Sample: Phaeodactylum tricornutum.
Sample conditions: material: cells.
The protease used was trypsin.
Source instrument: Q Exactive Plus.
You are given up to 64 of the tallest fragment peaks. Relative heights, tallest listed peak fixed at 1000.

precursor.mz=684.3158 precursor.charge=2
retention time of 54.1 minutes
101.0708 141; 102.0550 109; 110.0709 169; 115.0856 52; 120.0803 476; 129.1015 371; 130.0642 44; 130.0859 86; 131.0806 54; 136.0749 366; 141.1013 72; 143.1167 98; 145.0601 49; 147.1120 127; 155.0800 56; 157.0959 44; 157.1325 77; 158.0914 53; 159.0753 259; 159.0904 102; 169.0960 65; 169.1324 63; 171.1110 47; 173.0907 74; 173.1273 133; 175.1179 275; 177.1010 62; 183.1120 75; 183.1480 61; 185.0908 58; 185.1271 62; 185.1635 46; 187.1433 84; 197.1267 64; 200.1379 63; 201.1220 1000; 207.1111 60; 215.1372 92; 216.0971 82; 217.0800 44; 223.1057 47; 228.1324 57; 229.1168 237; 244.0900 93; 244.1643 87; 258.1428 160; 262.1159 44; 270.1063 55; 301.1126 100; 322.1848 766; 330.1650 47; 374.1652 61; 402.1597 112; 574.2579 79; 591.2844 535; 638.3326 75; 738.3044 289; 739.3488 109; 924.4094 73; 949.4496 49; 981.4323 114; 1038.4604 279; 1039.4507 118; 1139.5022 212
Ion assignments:
175.1179  y(1)+
322.1848  y(2)+
591.2844  y(5)+
924.4094  y(7)+
981.4323  y(8)+
1038.4604  y(9)+
1139.5022  y(10)+
229.1168  b(2)+
330.1650  b(3)+
158.0914  y(1)-NH3+
574.2579  y(5)-NH3+
201.1220  a(2)+
131.0806  internal TG-CO
155.0800  internal PG
159.0753  internal TG
187.1433  internal IT-CO
197.1267  internal IT-H2O
215.1372  internal IT
216.0971  internal TGG
244.0900  internal GE(+57.02)
270.1063  internal PGD
301.1126  internal GGE(+57.02)
402.1597  internal TGGE(+57.02)
120.0803  F immonium
Plausible peptides: {"DITGGE(+57.02)FPGDFR": "75%", "something else": "25%"}